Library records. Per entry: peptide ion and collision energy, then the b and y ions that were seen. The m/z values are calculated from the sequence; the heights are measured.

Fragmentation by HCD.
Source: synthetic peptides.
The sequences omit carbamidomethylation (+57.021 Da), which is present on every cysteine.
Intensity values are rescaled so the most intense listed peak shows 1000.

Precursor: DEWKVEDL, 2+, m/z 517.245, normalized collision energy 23
[
[132.102, 250] y1+
[245.077, 560] b2+
[247.129, 270] y2+
[376.171, 30] y3+
[395.211, 60] y6++
[431.156, 60] b3+
[451.698, 90] b7++
[475.240, 30] y4+
[559.251, 20] b4+
[603.335, 280] y5+
[658.320, 190] b5+
[787.362, 240] b6+
[789.414, 1000] y6+
[902.389, 390] b7+
]

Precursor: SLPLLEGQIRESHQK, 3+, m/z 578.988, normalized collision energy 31
[
[147.113, 60] y1+
[201.123, 140] b2+
[275.171, 50] y2+
[298.176, 10] b3+
[412.230, 10] y3+
[499.262, 20] y4+
[513.278, 70] y8++
[541.789, 120] y9++
[606.310, 240] y10++
[662.852, 1000] y11++
[719.394, 430] y12++
[767.920, 820] y13++
[784.406, 20] y6+
[897.490, 10] y7+
[1082.570, 30] y9+
[1211.613, 30] y10+
]

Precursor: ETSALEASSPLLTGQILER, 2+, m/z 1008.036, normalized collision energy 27
[
[175.119, 80] y1+
[231.098, 20] b2+
[304.162, 70] y2+
[318.130, 30] b3+
[389.167, 130] b4+
[417.246, 110] y3+
[502.251, 130] b5+
[530.330, 60] y4+
[570.343, 10] y10++
[631.293, 110] b6+
[702.330, 110] b7+
[715.410, 190] y6+
[789.362, 40] b8+
[816.457, 280] y7+
[876.395, 50] b9+
[929.541, 110] y8+
[1042.625, 30] y9+
[1086.531, 20] b11+
[1139.678, 1000] y10+
[1199.615, 20] b12+
[1226.710, 420] y11+
[1300.663, 20] b13+
[1313.742, 530] y12+
[1384.779, 390] y13+
[1513.822, 310] y14+
[1598.827, 10] b16+
[1626.906, 60] y15+
[1697.943, 10] y16+
]

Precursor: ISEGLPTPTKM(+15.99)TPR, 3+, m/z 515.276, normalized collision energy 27
[
[201.123, 150] b2+
[387.187, 50] b4+
[423.729, 90] y7++
[474.253, 30] y8++
[500.271, 10] b5+
[522.779, 340] y9++
[579.321, 40] y10++
[607.832, 290] y11++
[672.353, 590] y12++
[715.869, 1000] y13++
[846.450, 60] y7+
[947.498, 10] y8+
[1044.551, 60] y9+
]

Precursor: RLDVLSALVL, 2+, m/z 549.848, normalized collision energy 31
[
[132.102, 100] y1+
[231.170, 140] y2+
[342.706, 20] b6++
[378.224, 60] b7++
[484.288, 40] b4+
[597.372, 30] b5+
[684.404, 70] b6+
[755.441, 820] b7+
[868.525, 1000] b8+
[967.594, 170] b9+
]

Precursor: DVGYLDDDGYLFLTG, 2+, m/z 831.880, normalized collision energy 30
[
[177.087, 1000] y2+
[215.103, 360] b2+
[272.124, 510] b3+
[290.171, 140] y3+
[435.187, 230] b4+
[548.271, 150] b5+
[663.298, 110] b6+
[950.374, 90] b9+
[1113.437, 290] b10+
[1226.521, 230] b11+
[1373.590, 100] b12+
]